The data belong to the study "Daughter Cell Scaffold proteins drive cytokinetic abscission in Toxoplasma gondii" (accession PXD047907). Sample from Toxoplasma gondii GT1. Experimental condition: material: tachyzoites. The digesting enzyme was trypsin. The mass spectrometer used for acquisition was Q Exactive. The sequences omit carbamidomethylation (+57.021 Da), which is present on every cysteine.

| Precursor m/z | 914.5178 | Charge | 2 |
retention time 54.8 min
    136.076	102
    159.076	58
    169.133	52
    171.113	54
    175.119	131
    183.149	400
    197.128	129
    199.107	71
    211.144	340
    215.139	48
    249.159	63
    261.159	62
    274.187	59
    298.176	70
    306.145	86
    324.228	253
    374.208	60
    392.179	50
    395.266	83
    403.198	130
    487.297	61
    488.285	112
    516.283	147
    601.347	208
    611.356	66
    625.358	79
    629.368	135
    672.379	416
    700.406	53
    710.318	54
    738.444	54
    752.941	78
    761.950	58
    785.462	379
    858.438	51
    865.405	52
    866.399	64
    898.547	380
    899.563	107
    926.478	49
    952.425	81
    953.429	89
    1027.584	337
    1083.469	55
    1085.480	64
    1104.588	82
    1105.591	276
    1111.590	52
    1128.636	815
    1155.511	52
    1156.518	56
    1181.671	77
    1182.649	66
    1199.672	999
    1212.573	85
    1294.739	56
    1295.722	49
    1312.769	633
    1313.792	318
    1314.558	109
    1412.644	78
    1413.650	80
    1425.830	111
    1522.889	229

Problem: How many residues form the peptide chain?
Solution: A total of 17 residues.

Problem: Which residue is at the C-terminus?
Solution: R, that is, arginine.

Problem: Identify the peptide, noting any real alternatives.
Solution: TGFPILATEILANNVVR (99%)

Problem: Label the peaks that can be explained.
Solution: b(2) = 159.076 | y(1) = 175.119 | PI-CO internal = 183.149 | PI internal = 211.144 | y(2) = 274.187 | b(3) = 306.145 | PIL internal = 324.228 | PILA internal = 395.266 | b(4) = 403.198 | y(4) = 487.297 | a(5) = 488.285 | b(5) = 516.283 | y(5) = 601.347 | b(6)-H2O = 611.356 | PILATE internal = 625.358 | b(6) = 629.368 | y(6) = 672.379 | b(7) = 700.406 | y(14)-H2O 2+ = 752.941 | y(14) 2+ = 761.950 | y(7) = 785.462 | y(8) = 898.547 | y(9) = 1027.584 | y(10) = 1128.636 | y(11)-H2O = 1181.671 | y(11)-NH3 = 1182.649 | y(11) = 1199.672 | y(12)-H2O = 1294.739 | y(12)-NH3 = 1295.722 | y(12) = 1312.769 | y(13) = 1425.830 | y(14) = 1522.889

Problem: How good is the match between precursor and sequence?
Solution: m/z (calc) = 914.5200; error = -2.4 ppm.

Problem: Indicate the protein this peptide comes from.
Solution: DNA replication licensing factor MCM2 (TGGT1_214970, S7W5U3), residues 493 to 509.